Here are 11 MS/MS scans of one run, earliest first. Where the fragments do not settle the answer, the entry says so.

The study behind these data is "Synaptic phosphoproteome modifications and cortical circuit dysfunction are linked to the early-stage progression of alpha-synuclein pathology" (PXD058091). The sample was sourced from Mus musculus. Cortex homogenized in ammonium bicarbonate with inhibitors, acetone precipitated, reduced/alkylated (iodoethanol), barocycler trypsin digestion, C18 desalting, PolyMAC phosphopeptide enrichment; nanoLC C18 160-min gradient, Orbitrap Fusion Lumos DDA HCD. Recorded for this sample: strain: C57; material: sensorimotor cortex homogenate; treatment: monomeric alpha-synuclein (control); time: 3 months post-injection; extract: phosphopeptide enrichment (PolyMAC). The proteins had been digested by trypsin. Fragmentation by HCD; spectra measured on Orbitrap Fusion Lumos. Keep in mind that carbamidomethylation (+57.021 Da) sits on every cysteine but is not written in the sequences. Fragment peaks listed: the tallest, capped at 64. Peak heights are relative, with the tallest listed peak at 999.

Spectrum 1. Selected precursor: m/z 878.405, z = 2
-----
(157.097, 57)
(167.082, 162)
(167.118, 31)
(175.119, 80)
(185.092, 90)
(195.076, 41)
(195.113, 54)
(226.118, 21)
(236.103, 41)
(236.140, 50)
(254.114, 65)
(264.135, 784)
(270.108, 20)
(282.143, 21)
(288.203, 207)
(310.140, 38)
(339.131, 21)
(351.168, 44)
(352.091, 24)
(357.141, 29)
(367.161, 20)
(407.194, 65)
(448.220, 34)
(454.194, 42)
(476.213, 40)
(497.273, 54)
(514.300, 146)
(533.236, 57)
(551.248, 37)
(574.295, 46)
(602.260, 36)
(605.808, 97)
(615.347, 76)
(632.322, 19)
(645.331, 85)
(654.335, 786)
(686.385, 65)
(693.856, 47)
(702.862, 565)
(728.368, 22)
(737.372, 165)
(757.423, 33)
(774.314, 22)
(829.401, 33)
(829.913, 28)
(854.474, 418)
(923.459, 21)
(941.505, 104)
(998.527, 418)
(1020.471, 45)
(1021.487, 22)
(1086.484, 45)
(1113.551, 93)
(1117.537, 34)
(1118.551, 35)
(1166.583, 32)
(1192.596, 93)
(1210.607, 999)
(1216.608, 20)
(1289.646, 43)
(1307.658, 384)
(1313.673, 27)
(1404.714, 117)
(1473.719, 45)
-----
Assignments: y1 +R 175.119 | y2 +I 288.203 | y4 +PE 514.300 | y5 +T 615.347 | y6 +A 686.385 | y7 +A 757.423 | y8 +P 854.474 | y9 +S 941.505 | y10 +G 998.527 | y11 +D 1113.551 | y12 +P 1210.607 | y12++ 605.808 | y13 +P 1307.658 | y13++ 654.335 | y14 +P 1404.714 | y14++ 702.862 | b2 +SP 185.092 | b3 +S[Phospho] 352.091 | y4-NH3 497.273 | y12-H2O 1192.596 | y13-H2O 1289.646 | y13-H2O++ 645.331 | y14-H2O++ 693.856 | y15-H3PO4++ 737.372 | b2-H2O 167.082 | b3-H3PO4 254.114 | b4-H3PO4 351.168 | b5-H3PO4 448.220 | a2 157.097 | int. PP-CO 167.118 | int. PP 195.113 | int. PDG 270.108 | int. PPD 310.140 | int. PDGS 357.141 | int. PPDG 367.161 | int. PPPD 407.194 | int. PPDGS 454.194 | int. PPPDGS 551.248
Proposed peptides:
1. SPS[Phospho]PPPDGSPAATPEIR, near certain
Modifications: phosphorylation on S3
Explained intensity: 79%
From protein: Myc box-dependent-interacting protein 1 (Bin1, O08539)

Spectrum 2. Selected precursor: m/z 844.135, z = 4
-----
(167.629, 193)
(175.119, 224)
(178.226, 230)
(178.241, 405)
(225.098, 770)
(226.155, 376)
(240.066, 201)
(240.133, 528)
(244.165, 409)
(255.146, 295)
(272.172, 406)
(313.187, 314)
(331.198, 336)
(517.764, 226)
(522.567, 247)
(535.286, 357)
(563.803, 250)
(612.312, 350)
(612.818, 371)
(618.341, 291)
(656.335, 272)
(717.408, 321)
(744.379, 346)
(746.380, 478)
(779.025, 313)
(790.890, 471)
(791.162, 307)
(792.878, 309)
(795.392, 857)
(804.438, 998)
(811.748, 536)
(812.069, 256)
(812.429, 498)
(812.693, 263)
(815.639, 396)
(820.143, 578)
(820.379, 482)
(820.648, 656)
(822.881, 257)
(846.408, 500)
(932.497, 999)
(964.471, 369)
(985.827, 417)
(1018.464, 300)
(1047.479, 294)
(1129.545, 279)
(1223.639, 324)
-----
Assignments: y1 +R 175.119 | y2 +P 272.172 | y5 +QAF 618.341 | y6 +V 717.408 | y7 +S 804.438 | y8 +Q 932.497 | y9++ +H 535.286 | y11 +PG 1223.639 | y11++ 612.312 | y14++ +PPS[Phospho] 792.878 | b2 +HS 225.098 | y2-NH3 255.146 | b15-H3PO4++ 846.408 | y11++ 13C 612.818
Proposed peptides:
1. HSGIQDSQKEQDLRS[Phospho]PPS[Phospho]PGHQSVQAFPR, toss-up
2. HSGIQDS[Phospho]QKEQDLRSPPS[Phospho]PGHQSVQAFPR, long shot
The fragments leave the site open.

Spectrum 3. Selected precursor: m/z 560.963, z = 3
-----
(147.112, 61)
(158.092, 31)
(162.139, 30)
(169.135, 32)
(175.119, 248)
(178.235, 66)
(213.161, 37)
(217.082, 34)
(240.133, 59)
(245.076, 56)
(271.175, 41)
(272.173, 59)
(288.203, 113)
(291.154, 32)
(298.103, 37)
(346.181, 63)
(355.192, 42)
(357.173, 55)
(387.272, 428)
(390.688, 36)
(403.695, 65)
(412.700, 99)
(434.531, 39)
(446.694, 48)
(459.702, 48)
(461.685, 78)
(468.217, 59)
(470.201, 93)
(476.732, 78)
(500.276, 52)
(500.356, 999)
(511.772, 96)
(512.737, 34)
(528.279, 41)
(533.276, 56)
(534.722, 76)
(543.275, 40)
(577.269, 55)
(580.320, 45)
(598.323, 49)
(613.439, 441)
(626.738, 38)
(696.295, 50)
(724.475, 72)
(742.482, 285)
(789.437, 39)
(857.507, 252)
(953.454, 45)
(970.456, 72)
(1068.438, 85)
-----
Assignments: y1 +R 175.119 | y2 +I 288.203 | y3 +V 387.272 | y4 +L 500.356 | y5 +I 613.439 | y6 +E 742.482 | y7 +D 857.507 | b8++ 470.201 | b9 +E 1068.438 | b9++ 534.722 | y1-NH3 158.092 | y2-NH3 271.175 | y6-H2O 724.475 | b8-NH3++ 461.685 | b9-H3PO4 970.456 | int. LV 213.161 | int. DE-CO 217.082 | int. DE 245.076
Proposed peptides:
1. KKTS[Phospho]GNQDEILVIR, likely
2. KKT[Phospho]SGNQDEILVIR, long shot
The fragments leave the site open.
From protein: Dynamin-1 (Dnm1, P39053)

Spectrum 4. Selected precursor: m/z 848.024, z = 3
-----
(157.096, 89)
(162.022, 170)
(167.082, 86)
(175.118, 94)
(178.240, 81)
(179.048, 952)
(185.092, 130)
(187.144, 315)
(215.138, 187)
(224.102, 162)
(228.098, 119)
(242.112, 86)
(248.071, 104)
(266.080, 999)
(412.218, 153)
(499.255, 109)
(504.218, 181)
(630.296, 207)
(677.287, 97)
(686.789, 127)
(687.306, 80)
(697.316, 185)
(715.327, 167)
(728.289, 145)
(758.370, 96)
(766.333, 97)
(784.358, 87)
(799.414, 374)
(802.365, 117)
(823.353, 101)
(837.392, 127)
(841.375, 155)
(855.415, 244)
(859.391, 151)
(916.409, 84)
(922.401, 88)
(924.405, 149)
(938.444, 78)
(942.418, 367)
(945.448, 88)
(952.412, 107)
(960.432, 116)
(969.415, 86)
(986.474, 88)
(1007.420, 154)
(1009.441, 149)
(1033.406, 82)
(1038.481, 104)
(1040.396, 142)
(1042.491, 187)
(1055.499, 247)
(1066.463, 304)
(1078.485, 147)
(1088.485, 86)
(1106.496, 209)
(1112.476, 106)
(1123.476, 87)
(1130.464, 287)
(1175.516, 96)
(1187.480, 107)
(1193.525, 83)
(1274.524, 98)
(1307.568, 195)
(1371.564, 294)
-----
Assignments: y1 +C 179.048 | y2 +S 266.080 | y9 1033.406 | y10 +P 1130.464 | y11 +G 1187.480 | y13 +PS 1371.564 | b2 +TL 215.138 | y2-H2O 248.071 | y9-CH4SO 969.415 | y10-CH4SO 1066.463 | y11-CH4SO 1123.476 | y13-CH4SO 1307.568 | y13-H2O++ 677.287 | b4-H3PO4 412.218 | b5-H3PO4 499.255 | b7-H3PO4 715.327 | b10-H3PO4 960.432 | b10-H2O 1040.396 | b19-H2O++ 942.418 | a2 187.144 | int. PS-CO 157.096 | int. PS-H2O 167.082 | int. PS 185.092 | int. PSG-H2O 224.102 | int. PSG 242.112
Proposed peptides:
1. TLS[Phospho]QSSESGTLPSGPPGHTM[Oxidation]EVSC, toss-up
2. TLSQS[Phospho]SESGTLPSGPPGHTM[Oxidation]EVSC, long shot
3. TLSQSS[Phospho]ESGTLPSGPPGHTM[Oxidation]EVSC, long shot
4. TLSQSSES[Phospho]GTLPSGPPGHTM[Oxidation]EVSC, long shot
The fragments leave the site open.
From protein: Protein NDRG2 (Ndrg2, Q9QYG0)

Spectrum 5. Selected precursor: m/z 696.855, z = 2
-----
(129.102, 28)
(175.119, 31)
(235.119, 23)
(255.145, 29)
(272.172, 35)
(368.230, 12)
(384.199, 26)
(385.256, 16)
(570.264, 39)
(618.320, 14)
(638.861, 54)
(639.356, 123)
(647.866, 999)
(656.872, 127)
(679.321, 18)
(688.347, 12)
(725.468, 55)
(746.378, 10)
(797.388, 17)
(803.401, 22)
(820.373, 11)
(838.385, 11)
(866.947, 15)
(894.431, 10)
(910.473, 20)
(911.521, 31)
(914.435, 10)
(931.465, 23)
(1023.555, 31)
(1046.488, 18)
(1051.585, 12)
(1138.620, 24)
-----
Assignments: y1 +R 175.119 | y2 +P 272.172 | y3 +L 385.256 | y6 +NLI 725.468 | y2-NH3 255.145 | y3-NH3 368.230 | y10-H3PO4 1051.585 | y11-H3PO4 1138.620 | b4-H3PO4 384.199 | b6-H3PO4 570.264 | b8-H3PO4 797.388 | b9-H3PO4 910.473 | b10-H3PO4 1023.555 | precursor-H3PO4++ 647.866 | precursor-NH3++ 688.347
Proposed peptides:
1. RSAS[Phospho]ADNLILPR, likely
2. RS[Phospho]ASADNLILPR, long shot
The fragments leave the site open.
From protein: Cyclin-Y (Ccny, Q8BGU5)

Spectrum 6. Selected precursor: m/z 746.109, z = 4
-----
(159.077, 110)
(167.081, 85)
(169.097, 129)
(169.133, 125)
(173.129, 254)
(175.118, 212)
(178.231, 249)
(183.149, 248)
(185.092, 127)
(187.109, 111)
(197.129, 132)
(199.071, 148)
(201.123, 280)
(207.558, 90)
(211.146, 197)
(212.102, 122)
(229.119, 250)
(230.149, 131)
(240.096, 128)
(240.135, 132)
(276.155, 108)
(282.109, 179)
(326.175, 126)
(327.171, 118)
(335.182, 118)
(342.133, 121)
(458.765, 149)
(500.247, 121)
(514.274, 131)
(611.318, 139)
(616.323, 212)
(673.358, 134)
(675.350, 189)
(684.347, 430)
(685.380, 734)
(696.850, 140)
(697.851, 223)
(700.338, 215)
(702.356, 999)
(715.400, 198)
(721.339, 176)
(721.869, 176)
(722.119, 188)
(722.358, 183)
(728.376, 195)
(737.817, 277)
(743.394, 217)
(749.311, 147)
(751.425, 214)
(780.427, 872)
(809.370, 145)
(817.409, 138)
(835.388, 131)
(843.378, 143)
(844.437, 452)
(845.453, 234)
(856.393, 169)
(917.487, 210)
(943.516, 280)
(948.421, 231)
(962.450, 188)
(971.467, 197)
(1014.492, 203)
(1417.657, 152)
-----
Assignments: y7 780.427 | y8 +H 917.487 | y12++ 685.380 | b5 616.323 | b6 +V 715.400 | b7 +E 844.437 | b8 +V 943.516 | b12++ 749.311 | b12-H3PO4++ 700.338
Proposed peptides:
1. KKTEEVEVES[Phospho]EEDPILEHPPENPVK, very likely
Modifications: phosphorylation on S10
Explained intensity: 24%
From protein: Protein IMPACT (Impact, O55091)

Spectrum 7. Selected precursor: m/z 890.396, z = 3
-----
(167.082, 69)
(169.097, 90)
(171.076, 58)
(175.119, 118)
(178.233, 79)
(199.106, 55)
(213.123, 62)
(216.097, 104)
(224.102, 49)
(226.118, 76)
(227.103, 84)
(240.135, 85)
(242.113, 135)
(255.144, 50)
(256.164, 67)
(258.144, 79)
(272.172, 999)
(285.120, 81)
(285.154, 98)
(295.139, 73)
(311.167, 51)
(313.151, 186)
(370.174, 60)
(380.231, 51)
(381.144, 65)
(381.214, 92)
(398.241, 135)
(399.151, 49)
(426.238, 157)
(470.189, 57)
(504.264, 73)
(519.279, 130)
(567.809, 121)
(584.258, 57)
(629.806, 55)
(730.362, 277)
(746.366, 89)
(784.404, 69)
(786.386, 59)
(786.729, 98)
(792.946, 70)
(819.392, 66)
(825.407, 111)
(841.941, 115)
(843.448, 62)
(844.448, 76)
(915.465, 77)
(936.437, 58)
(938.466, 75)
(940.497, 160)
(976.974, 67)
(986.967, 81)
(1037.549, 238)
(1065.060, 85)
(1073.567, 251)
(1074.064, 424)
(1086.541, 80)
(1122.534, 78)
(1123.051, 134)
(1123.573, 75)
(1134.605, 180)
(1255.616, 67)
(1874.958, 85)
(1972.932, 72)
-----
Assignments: y4 504.264 | y6 +PE 730.362 | y7 +L 843.448 | y8 +P 940.497 | y9 +P 1037.549 | y9++ 519.279 | y10 +P 1134.605 | y10++ 567.809 | y2-H2O 258.144 | b3-H2O 285.120
Proposed peptides:
1. SSQSLEEKSQS[Phospho]PS[Phospho]PPPLPEDLEK, long shot
2. S[Phospho]SQSLEEKSQS[Phospho]PSPPPLPEDLEK, long shot
3. SSQS[Phospho]LEEKSQS[Phospho]PSPPPLPEDLEK, long shot
4. SSQSLEEKS[Phospho]QS[Phospho]PSPPPLPEDLEK, long shot
The fragments leave the site open.

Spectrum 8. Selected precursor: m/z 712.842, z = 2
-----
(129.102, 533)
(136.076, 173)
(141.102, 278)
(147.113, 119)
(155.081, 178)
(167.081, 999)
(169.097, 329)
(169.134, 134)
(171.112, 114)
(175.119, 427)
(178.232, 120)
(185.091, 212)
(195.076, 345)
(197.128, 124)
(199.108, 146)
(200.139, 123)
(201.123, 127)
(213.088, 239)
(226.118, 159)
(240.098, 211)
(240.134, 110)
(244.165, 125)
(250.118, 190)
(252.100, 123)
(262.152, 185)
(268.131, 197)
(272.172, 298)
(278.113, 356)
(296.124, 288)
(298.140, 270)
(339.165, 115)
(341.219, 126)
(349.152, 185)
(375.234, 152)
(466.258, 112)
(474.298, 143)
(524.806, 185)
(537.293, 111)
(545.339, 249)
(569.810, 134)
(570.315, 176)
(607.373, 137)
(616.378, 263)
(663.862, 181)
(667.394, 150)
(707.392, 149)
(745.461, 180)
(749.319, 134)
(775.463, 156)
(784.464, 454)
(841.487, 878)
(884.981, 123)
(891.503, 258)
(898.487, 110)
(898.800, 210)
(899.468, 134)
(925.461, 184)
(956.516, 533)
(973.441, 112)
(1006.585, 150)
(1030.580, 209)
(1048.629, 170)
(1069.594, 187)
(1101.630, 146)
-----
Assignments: y1 +R 175.119 | y2 +S 262.152 | y3 +L 375.234 | y4 +V 474.298 | y5 +A 545.339 | y6 +A 616.378 | y8 +PA 784.464 | y9 +G 841.487 | y10 +D 956.516 | y11 +L 1069.594 | y12-H2O++ 569.810 | y12-NH3++ 570.315 | precursor-H3PO4++ 663.862 | int. GPA 226.118 | int. PAA 240.134
Proposed peptides:
1. TS[Phospho]SLDGPAAAVLSR, toss-up
2. TSS[Phospho]LDGPAAAVLSR, long shot
3. T[Phospho]SSLDGPAAAVLSR, long shot
The fragments leave the site open.
From protein: Rho GTPase-activating protein 22 (Arhgap22, Q8BL80)

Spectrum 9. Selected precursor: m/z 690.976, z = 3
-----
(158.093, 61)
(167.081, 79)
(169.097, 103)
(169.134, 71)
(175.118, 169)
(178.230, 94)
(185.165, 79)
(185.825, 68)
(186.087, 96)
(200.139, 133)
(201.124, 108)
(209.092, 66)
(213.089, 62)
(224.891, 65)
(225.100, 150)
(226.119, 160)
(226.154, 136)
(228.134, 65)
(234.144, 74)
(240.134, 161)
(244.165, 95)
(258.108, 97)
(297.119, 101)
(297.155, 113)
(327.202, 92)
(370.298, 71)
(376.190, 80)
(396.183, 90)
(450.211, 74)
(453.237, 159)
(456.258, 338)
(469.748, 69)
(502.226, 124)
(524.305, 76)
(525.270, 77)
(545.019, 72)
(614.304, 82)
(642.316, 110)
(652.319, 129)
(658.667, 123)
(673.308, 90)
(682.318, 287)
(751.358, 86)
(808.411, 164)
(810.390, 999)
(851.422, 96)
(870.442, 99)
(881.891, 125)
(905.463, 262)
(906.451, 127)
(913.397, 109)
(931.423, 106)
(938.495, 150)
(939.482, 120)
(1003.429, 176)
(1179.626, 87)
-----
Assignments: y1 +R 175.118 | y4 +PPS 456.258 | y8 1003.429 | y8++ 502.226 | b2 +HS 225.100 | b5 +FLE 614.304 | b8 +SET 931.423 | y1-NH3 158.093 | y5-H3PO4 525.270 | y7-H3PO4 808.411 | y8-H3PO4 905.463 | y8-H3PO4++ 453.237 | b8-H2O 913.397
Proposed peptides:
1. HSFLESETHPPWS[Phospho]PPSR, near certain
Modifications: phosphorylation on S13
Explained intensity: 27%
From protein: Microtubule-associated protein 9 (Map9, Q3TRR0)

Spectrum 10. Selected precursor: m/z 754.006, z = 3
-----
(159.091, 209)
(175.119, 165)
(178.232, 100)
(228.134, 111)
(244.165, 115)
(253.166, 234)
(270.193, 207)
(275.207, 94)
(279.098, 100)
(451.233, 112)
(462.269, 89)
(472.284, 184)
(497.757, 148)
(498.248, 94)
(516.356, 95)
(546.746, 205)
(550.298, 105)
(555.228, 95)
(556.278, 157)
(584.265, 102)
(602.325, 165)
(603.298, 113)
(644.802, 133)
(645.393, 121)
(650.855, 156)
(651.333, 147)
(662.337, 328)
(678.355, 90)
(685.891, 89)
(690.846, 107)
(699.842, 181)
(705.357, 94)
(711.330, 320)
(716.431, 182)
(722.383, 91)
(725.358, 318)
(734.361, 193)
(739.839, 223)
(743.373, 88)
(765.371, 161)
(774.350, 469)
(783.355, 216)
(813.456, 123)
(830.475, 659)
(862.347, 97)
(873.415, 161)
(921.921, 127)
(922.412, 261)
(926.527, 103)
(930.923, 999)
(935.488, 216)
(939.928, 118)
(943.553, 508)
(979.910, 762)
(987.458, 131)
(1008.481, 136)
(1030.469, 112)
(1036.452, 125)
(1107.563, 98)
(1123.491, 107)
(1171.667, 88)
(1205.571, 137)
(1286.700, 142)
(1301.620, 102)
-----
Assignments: y2 +PK 244.165 | y11 1301.620 | y12++ +P 699.842 | b2 +QV 228.134 | b7 862.347 | y11-H3PO4++ 602.325 | y12-H3PO4++ 650.855 | y12-H2O++ 690.846 | immonium W 159.091
Proposed peptides:
1. QVDEGM[Oxidation]WPPPNNLLNQS[Phospho]PK, toss-up

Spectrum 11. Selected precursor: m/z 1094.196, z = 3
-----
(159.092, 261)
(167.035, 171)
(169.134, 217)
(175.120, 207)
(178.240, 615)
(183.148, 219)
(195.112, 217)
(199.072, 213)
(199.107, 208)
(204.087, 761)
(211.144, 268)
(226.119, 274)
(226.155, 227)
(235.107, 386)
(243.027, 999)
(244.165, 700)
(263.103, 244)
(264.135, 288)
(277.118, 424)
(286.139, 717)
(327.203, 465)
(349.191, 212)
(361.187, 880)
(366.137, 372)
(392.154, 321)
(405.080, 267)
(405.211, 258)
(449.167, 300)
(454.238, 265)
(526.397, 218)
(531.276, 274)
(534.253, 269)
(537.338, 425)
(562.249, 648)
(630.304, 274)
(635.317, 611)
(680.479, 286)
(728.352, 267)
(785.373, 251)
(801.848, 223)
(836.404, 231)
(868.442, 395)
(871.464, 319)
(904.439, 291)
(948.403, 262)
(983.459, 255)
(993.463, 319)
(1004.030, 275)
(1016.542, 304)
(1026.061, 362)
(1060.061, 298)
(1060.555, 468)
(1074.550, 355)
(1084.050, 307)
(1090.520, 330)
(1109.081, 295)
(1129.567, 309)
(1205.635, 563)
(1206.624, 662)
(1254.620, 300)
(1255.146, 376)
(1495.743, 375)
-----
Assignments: y2 +PK 244.165 | y5 +PLT[Phospho] 635.317 | y9 993.463 | y10 +P 1090.520 | y20++ 1074.550 | b3 +GLD 286.139 | b5 +FE 562.249 | y2-H2O 226.155 | y3-H3PO4 327.203 | y3-H2O++ 204.087 | y5-H3PO4 537.338 | y24-H3PO4++ 1254.620 | a5 534.253 | int. GPA 226.119
Proposed peptides:
1. GLDFEIPPPS[Phospho]PPLNLHELSGPAEGTPLT[Phospho]PK, likely
2. GLDFEIPPPSPPLNLHELS[Phospho]GPAEGTPLT[Phospho]PK, long shot
The fragments leave the site open.
From protein: SRC kinase signaling inhibitor 1 (Srcin1, Q9QWI6)